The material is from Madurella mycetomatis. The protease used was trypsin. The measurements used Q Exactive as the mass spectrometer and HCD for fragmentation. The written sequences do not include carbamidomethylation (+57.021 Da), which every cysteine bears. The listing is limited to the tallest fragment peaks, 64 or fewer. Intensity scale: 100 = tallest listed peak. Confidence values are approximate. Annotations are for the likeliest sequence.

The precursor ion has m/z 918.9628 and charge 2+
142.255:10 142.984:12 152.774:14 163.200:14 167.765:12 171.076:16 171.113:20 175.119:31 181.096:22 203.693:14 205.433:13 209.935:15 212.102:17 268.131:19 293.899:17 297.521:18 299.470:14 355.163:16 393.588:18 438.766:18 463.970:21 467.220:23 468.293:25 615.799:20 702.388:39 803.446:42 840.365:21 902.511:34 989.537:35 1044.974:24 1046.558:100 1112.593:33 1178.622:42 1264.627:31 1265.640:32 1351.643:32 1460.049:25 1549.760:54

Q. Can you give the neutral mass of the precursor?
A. The m/z less the proton mass (1.00728), all multiplied by 2, is 1835.911 Da.

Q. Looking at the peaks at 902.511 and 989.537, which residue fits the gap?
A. The gap is 87.026, which matches serine (S), residue mass 87.032.

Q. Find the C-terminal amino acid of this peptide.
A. Arginine, i.e. R.

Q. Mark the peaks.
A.
| m/z | ion |
|---|---|
| 171.08 | b2-H2O |
| 175.12 | y1 |
| 702.39 | y6 |
| 902.51 | y8 |
| 989.54 | y9 |
| 1046.56 | y10 |
| 1264.63 | y12 |
| 1265.64 | y12 iso1 |
| 1549.76 | y15 |

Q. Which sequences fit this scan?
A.
1) TSVPTSSMGSVTSAQIQR (99%)

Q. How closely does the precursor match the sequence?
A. Calculated m/z: 918.9596; error: +3.4 ppm.

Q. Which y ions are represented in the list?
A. y1, y6, y8, y9, y10, y12 and y15.